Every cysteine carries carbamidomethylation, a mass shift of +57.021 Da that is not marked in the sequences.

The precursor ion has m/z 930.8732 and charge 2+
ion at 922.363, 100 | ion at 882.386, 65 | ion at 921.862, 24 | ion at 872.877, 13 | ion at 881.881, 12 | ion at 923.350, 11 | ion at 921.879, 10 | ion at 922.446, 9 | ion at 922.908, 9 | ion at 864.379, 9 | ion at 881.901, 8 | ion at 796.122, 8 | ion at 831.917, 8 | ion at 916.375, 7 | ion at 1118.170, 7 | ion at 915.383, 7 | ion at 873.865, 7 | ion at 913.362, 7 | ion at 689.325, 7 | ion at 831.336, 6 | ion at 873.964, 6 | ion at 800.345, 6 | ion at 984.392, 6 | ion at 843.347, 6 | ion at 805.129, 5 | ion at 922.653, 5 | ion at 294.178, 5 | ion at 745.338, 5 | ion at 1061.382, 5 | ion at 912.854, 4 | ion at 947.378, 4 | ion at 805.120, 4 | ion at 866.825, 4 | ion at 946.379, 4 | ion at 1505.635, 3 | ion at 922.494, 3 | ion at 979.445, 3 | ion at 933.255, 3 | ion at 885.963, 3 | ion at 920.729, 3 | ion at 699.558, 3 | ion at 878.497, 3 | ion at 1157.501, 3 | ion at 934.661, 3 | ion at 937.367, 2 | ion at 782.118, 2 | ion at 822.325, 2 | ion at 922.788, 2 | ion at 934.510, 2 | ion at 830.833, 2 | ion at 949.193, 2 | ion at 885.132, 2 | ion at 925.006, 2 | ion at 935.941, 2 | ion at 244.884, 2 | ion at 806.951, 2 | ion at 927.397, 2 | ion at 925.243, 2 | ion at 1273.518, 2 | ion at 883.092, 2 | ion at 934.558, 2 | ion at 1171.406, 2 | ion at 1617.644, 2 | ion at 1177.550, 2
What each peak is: 294.178 y2 +FK | 946.379 y8 | 1061.382 y9 +D | 800.345 b6 | 915.383 b7 +D | 1157.501 b10 +GGQ | 1505.635 y13-H3PO4 | 881.881 precursor-H3PO4++ | 921.862 precursor-H2O++ | 922.363 precursor-NH3++ | 947.378 y8 13C
Suggested sequence: QEEERQDGGQNES[+79.9663]FK [0.90]
Formula: C71H110N23O34P; Error: -0.3 ppm; Explained intensity: 36%; Cleavages seen: 4 of 14; Protein: Probable ATP-dependent RNA helicase DDX46 (DDX46, Q7L014); Organism: Homo sapiens; Precursor neutral mass: 1859.732 Da

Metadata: Taxon: Homo sapiens. The sample: strain: HEK293T; material: cell lysate; extract: TiO2 phosphopeptide enrichment; genotype: GFP only (control). The digesting enzyme was trypsin.